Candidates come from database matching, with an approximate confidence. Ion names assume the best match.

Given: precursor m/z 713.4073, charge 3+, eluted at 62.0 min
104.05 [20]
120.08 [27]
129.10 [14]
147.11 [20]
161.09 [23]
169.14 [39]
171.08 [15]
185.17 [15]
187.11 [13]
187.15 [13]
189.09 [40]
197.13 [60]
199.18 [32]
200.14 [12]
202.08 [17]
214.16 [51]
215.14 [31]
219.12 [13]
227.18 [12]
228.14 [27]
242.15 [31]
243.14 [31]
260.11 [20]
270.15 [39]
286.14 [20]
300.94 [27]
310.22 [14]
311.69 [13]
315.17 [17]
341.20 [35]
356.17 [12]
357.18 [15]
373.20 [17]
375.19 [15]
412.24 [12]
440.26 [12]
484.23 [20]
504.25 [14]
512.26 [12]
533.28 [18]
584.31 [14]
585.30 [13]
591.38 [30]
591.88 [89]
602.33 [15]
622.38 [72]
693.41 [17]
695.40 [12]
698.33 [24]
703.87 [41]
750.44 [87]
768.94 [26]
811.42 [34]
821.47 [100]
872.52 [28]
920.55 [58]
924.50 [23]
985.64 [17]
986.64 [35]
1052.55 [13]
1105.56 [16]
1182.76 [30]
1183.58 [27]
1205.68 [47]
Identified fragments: 147.11: y1, 341.20: y2, 412.24: y3, 622.38: y5, 311.69: y5²⁺, 693.41: y6, 750.44: y7, 821.47: y8, 920.55: y9, 1205.68: y12, 768.94: y15²⁺, 189.09: b2, 375.19: b4, 602.33: b6, 1105.56: b11, 129.10: y1-H2O, 171.08: b2-H2O, 270.15: b3-H2O, 357.18: b4-H2O, 584.31: b6-H2O, 585.30: b6-NH3, 161.09: a2, 187.11: internal-SV, 200.14: internal-NI-CO, 202.08: internal-SN, 219.12: internal-FA, 228.14: internal-NI, 242.15: internal-AIG, 286.14: internal-IGD, 315.17: internal-SNI, 120.08: imm(F)
Candidates:
* TSVSNIFAIGDIVAGAPLAH[Carbamidomethyl]K, probability 0.90
Modified residues: carbamidomethylation on H20; Monoisotopic mass: 2137.1532 Da; Error: +21.9 ppm; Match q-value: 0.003; Protein: Dihydrolipoyl dehydrogenase (lpdA, A0A1D2LH46); Position in protein: 304-324; Observed mass: 2137.200 Da

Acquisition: The peptides come from proteins digested with trypsin. The measurements used Q Exactive HF-X as the mass spectrometer and HCD for fragmentation.